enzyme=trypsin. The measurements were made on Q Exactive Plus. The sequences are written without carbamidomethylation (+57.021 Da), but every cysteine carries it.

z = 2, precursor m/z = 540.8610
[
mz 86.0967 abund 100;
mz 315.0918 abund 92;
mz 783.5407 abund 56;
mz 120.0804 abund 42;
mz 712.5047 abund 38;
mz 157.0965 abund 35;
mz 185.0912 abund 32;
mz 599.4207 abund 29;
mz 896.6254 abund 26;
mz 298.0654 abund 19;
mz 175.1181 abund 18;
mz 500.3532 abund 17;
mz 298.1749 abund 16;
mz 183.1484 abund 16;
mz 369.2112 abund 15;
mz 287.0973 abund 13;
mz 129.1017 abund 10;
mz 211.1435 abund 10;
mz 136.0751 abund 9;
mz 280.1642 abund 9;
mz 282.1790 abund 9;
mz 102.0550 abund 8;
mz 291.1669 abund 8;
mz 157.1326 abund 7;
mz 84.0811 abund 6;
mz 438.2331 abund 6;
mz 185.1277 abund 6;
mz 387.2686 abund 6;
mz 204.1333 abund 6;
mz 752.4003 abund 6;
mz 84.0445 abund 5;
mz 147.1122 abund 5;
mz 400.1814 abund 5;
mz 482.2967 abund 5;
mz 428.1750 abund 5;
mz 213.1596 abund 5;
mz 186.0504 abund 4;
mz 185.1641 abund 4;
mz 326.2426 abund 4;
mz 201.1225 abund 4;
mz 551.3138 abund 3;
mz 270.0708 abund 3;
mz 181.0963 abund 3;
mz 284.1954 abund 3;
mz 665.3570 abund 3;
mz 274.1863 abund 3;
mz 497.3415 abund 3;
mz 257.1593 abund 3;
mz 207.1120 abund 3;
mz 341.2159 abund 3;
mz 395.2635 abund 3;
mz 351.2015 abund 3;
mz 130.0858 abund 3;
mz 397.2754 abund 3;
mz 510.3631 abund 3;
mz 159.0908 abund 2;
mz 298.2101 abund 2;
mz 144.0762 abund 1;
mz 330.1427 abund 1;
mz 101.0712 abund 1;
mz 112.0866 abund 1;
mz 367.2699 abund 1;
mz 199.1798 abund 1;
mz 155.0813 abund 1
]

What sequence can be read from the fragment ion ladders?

Precursor record: m/z 540.8610 | charge 2+ | neutral mass 1079.707 Da.

Series: y; read from: C-terminus; start: water plus a proton (19.018):
y1 175.1181: +156.1003 = R
y2 274.1863: +99.0682 = V
y3 387.2686: +113.0823 = L/I
y4 500.3532: +113.0846 = L/I
y5 599.4207: +99.0675 = V
y6 712.5047: +113.0840 = L/I
y7 783.5407: +71.0360 = A
y8 896.6254: +113.0847 = L/I
Last y ion to whole peptide (MH+): 184.09 = possibly P + S (order not shown)

Reading from the N-terminal end, the b series starts at a proton (1.007):
b2 185.0912: +184.0839 = possibly P + S (order not shown)
b3 298.1749: +113.0837 = L/I
b4 369.2112: +71.0363 = A
b5 482.2967: +113.0855 = L/I

Combined: <gap 184.0839>LALVLLVR. These steps give only the mass of each gap. Any L could be I.

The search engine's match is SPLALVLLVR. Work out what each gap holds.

SP weighs 184.085, for the gap of 184.0839.
Whole peptide: calculated 1079.707 Da, measured 1079.707.

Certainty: 99%
Ions assigned: 86.0967 imm L/I, 112.0866 imm R-NH3, 157.0965 a2+, 157.1326 int LA-CO, 175.1181 y1+, 183.1484 int PL-CO, 185.0912 b2+, 185.1277 int LA, 185.1641 int LV-CO, 211.1435 int PL, 213.1596 int LV, 257.1593 y2-NH3+, 274.1863 y2+, 280.1642 b3-H2O+, 282.1790 int PLA, 284.1954 int ALV, 298.1749 b3+, 298.2101 int LAL, 326.2426 int LVL, 341.2159 a4+, 351.2015 b4-H2O+, 369.2112 b4+, 387.2686 y3+, 395.2635 int PLAL, 482.2967 b5+, 497.3415 y9++, 500.3532 y4+, 599.4207 y5+, 712.5047 y6+, 783.5407 y7+, 896.6254 y8+